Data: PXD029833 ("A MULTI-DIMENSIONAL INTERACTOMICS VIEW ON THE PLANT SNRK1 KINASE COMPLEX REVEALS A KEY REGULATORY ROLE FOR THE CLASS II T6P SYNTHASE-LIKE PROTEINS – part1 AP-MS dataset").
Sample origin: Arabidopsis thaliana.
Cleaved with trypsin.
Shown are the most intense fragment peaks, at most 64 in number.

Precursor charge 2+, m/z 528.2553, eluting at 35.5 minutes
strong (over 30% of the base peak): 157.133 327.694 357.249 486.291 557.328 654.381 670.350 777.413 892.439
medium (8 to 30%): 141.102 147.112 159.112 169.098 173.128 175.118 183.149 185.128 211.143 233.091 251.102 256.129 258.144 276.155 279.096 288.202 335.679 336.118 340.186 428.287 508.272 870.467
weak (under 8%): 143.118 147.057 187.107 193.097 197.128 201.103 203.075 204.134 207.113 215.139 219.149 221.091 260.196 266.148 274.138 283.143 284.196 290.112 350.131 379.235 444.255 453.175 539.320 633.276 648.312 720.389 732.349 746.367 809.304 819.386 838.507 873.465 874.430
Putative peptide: YDGYEAPIK - 99%
Mods: none
Error: -1.0 ppm
Backbone bonds with an ion: 8 of 8
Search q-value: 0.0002
Annotation:
m/z 147.11: y1
m/z 251.10: a2
m/z 260.20: y2
m/z 279.10: b2
m/z 336.12: b3
m/z 350.13: internal GYE
m/z 357.25: y3
m/z 428.29: y4
m/z 539.32: y5-H2O
m/z 557.33: y5
m/z 720.39: y6
m/z 777.41: y7
m/z 874.43: y8-H2O
m/z 892.44: y8
Likely co-fragmented peptide: SVSIPETPAR, 2+, precursor 528.79. Ions: y1 175.12, b2 187.11, b3 274.14, y4 444.26, y6 670.35, y8 870.47